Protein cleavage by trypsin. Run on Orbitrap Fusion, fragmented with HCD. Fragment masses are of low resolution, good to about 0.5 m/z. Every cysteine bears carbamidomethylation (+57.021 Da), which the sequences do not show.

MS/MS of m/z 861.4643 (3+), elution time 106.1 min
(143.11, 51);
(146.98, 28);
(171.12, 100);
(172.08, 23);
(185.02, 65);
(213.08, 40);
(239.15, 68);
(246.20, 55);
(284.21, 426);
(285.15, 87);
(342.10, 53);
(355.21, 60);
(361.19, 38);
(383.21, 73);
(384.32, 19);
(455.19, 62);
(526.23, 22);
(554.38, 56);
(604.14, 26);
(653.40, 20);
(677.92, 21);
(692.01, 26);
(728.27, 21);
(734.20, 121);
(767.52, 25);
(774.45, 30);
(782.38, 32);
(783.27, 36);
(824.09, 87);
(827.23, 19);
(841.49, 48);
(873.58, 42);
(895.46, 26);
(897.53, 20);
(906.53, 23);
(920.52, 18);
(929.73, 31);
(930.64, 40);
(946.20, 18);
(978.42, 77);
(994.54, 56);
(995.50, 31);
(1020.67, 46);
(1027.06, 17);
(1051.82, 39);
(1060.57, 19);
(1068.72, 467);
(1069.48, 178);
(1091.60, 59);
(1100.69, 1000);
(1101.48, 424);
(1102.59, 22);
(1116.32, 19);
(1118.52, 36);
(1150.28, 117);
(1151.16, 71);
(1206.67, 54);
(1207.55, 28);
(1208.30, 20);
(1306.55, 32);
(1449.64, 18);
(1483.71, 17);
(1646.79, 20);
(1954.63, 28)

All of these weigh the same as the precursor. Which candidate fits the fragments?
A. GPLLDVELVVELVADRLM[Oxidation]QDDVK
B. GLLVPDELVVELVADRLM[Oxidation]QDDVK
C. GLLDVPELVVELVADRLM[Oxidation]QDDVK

It is B, GLLVPDELVVELVADRLM[Oxidation]QDDVK. b and y ions matched: 14 for A, 19 for B and 16 for C.

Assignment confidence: almost certain, 99%
Ion assignments:
y(1) 146.98
y(2) 246.20
y(3) 361.19
y(8) 1020.67
y(11)^2 653.40
y(13)^2 774.45
y(14) 1646.79
y(14)^2 824.09
y(15)^2 873.58
y(17)^2 994.54
y(19)^2 1100.69
y(19)^3 734.20
y(20)^2 1150.28
b(2) 171.12
b(3) 284.21
b(4) 383.21
y(9)-NH3 1118.52
y(19)-H2O^2 1091.60
a(2) 143.11
b(4) M+1 384.32